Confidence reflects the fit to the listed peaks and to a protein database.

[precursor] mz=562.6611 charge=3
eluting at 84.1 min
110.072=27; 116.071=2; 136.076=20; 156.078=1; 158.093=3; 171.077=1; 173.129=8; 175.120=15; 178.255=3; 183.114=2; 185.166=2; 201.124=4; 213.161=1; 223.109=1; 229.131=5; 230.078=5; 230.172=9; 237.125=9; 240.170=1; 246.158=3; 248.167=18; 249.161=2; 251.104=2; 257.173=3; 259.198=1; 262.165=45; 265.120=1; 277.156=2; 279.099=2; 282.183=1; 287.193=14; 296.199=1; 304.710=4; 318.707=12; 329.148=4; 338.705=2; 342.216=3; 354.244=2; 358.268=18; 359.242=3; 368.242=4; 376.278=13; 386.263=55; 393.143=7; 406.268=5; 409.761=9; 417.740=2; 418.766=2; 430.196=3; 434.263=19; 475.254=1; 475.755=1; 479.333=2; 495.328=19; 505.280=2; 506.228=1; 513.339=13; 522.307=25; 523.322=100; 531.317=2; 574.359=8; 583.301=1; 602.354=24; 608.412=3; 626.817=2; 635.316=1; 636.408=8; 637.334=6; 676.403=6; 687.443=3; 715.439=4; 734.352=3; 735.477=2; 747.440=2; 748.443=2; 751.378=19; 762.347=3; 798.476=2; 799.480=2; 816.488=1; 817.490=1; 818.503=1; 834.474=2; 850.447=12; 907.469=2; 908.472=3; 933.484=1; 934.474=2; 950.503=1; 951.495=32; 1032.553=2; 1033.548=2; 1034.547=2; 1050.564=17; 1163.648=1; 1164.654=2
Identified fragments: 523.322 [b3], 386.263 [b2], 262.165 [b3 2+], 951.495 [y8], 110.072 [imm(H)], 522.307 [y4], 136.076 [imm(Y)], 495.328 [a3], 751.378 [y6], 358.268 [a2], 1050.564 [y9], 175.120 [y1], 287.193 [b1], 850.447 [y7], 318.707 [b4 2+], 230.172 [intact tag], 409.761 [b6-H2O 2+], 173.129 [int(VT-CO)], 636.408 [b4], 393.143 [int(NDY)], 637.334 [y5], 229.131 [y2-NH3], 230.078 [int(ND)], 201.124 [int(VT)], 368.242 [b5 2+], 329.148 [int(VND)], 734.352 [y6-NH3], 246.158 [y2], 430.196 [int(TVND)], 359.242 [y3], 342.216 [y3-NH3], 608.412 [a4], 158.093 [y1-NH3], 185.166 [int(IV-CO)], 934.474 [y8-NH3], 735.477 [b5], 1034.547 [y9-H2O 13C2], 251.104 [int(DY-CO)], 279.099 [int(DY)], 277.156 [int(YL)], 183.114 [int(VT-H2O)], 505.280 [y4-NH3], 1033.548 [y9-H2O 13C], 249.161 [int(YL-CO)], 1032.553 [y9-H2O], 418.766 [b6 2+], 1164.654 [y10 13C], 1163.648 [y10], 259.198 [a1], 506.228 [int(NDYL)], 933.484 [y8-H2O], 213.161 [int(IV)]
Hits:
1. [+229.1629]-GVHIVTVNDYLAR (prob. 0.99)
Molecular formula: C73[13C]4H125N20[15N]O21 | Calculated mass: 1684.9463 Da | Precursor error: +9.0 ppm | Cleavages seen: 12 of 12 | Protein match: Protein translocase subunit SecA (secA, Q24MT3) | Residues: 122-134 | Organism: Desulfitobacterium hafniense | Observed mass: 1684.961 Da | Residues whose order the peaks leave open: none

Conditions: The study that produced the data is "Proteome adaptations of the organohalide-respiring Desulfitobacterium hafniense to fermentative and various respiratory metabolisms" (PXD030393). The analysed material came from Desulfitobacterium hafniense DCB-2. The protein sample was treated with trypsin for digestion. Fragment spectra were generated by HCD and measured on Orbitrap Fusion Lumos.